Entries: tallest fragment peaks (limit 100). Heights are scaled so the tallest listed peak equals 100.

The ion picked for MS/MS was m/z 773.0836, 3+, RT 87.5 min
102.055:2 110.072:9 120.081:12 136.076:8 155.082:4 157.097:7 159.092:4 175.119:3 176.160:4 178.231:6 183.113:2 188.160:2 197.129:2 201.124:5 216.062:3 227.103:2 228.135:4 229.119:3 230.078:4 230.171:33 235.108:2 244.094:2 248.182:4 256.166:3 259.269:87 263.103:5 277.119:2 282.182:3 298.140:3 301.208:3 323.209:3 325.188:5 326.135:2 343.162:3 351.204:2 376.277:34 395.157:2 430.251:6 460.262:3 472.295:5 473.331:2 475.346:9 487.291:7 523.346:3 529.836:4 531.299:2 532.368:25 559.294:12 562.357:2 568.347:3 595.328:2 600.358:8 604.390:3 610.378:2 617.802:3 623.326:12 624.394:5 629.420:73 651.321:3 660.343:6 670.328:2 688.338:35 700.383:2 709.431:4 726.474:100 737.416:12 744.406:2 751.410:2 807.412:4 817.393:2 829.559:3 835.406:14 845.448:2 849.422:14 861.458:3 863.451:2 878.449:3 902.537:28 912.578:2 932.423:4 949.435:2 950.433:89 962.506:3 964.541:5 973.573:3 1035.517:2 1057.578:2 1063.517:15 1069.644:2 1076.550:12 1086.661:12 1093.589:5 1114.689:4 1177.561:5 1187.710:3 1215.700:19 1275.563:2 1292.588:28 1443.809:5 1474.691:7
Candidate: (+229.16)-AEEEFDLNDLSVPPGVK(+229.16)
P(correct): 99%
Mods: a TMT 6/10/11-plex tag on the N-terminus and a TMT 6/10/11-plex tag on K17
Error: +1.5 ppm
Bond coverage: 15 of 16
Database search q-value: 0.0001
Protein match: RNA polymerase sigma factor SigA (sigA, P06224)
Location: 81-97
Species: Bacillus subtilis
Measured neutral mass: 2316.229 Da
Explained peaks:
immonium E 102.06
immonium F 120.08
int PG 155.08
int GV 157.10
int LS-H2O 183.11
int VP 197.13
int LS 201.12
int LN 228.14
int DL 229.12
int ND 230.08
tag ion 230.17
int FD-CO 235.11
int FD 263.10
int EF 277.12
b1 301.21
int DLN 343.16
int VPPG 351.20
y1 376.28
b2 430.25
y2 475.35
a3 531.30
y3 532.37
b3 559.29
y4 629.42
a4 660.34
b4-H2O 670.33
b4 688.34
y5 726.47
a5 807.41
b5-H2O 817.39
b5 835.41
y7 912.58
b6-H2O 932.42
b6 950.43
a7 1035.52
b7 1063.52
b8 1177.56
b9-NH3 1275.56
b9 1292.59
b11-H2O 1474.69

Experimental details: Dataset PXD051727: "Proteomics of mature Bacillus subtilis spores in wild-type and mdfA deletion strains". The sample was taken from Bacillus subtilis PY79. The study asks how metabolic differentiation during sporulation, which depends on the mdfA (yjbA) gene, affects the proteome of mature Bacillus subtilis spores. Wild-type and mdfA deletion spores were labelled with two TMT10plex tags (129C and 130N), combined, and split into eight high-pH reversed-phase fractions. Cleaved with trypsin. Acquisition instrument: Orbitrap Fusion.